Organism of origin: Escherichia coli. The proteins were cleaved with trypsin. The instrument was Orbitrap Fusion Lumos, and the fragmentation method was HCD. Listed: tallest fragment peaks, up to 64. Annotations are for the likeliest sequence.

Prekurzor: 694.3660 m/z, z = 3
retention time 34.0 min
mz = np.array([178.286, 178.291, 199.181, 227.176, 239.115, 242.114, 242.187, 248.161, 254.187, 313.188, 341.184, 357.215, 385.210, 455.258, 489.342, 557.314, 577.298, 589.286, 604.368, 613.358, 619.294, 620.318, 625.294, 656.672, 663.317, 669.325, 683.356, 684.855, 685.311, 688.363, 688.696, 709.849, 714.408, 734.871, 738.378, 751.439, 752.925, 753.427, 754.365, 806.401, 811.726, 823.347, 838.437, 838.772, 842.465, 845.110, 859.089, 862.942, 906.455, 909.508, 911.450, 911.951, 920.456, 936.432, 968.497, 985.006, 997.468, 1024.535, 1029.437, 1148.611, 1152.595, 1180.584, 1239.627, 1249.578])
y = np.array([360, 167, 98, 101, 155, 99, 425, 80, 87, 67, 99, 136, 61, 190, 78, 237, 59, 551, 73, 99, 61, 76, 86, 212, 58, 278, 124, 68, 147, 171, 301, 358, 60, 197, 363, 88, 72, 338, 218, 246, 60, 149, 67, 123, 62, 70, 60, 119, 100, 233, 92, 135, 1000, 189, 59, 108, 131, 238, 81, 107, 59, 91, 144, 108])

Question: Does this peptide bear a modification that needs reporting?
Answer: Yes. To be listed: methylation on E5.

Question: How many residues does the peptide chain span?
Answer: It has 18 residues.

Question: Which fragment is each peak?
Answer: y2 +TK = 248.161, y4 +KL = 489.342, y5 +D = 604.368, y6 +F = 751.439, y8 +GT = 909.508, y8^2 = 455.258, y9 +D = 1024.535, y10 +Q = 1152.595, y11 +S = 1239.627, y11^2 = 620.318, y13^2 +TQ = 734.871, y14^2 +E[+14.0157] = 806.401, y15^2 +L = 862.942, y16^2 +D = 920.456, y17^3 +K = 656.672, b2 +LK = 242.187, b3 +D = 357.215, b5 +LE[+14.0157] = 613.358, b6 +T = 714.408, b7 +Q = 842.465, y16-H2O^2 = 911.450, y16-NH3^2 = 911.951, prec-H2O^3 = 688.363, prec-NH3^3 = 688.696

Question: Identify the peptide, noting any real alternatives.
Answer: LKDLE[+14.0157]TQSQDGTFDKLTK
P(correct): 90%
Runners-up: none found